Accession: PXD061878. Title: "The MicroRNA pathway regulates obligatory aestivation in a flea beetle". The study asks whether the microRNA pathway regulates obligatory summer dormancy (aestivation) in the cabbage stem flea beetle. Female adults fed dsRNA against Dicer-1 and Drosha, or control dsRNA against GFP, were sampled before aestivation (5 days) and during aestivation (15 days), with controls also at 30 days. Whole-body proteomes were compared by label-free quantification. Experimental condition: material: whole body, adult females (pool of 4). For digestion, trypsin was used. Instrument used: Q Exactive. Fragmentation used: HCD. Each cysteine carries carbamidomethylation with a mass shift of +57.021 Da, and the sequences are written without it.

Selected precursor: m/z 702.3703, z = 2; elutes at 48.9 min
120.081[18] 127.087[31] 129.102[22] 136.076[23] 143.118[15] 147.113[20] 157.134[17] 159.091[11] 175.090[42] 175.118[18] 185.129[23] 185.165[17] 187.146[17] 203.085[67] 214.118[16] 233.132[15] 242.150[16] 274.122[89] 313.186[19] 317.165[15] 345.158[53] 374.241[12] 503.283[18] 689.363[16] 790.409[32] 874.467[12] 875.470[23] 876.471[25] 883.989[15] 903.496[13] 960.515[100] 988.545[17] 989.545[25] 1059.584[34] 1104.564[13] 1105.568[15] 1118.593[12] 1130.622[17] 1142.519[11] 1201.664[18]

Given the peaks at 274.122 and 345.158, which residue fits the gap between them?
The difference is 71.036, which corresponds to alanine (A), residue mass 71.037.

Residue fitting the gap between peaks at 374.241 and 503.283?
Observed 129.042, residue mass 129.043, matched to glutamate (E).

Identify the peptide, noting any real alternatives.
AMAAVGLTWEQVK
Assignment confidence: 0.99
Runners-up: none

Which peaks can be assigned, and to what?
129.102: y1-H2O | 147.113: y1 | 159.091: immonium W | 175.090: a2 | 203.085: b2 | 242.150: int. AAV | 274.122: b3 | 317.165: a4 | 345.158: b4 | 374.241: y3 | 503.283: y4 | 689.363: y5 | 790.409: y6 | 903.496: y7 | 960.515: y8 | 1059.584: y9 | 1130.622: y10 | 1201.664: y11

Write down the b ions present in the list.
b2, b3 and b4.

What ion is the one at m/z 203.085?
m/z: 203.085 | Ion: b2 | Description: the first 2 residues (AM), charge 1+

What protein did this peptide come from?
Fatty acid synthase (PSYICH_LOCUS15116, A0A9P0DBQ1), residues 633 to 645.

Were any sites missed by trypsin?
Zero.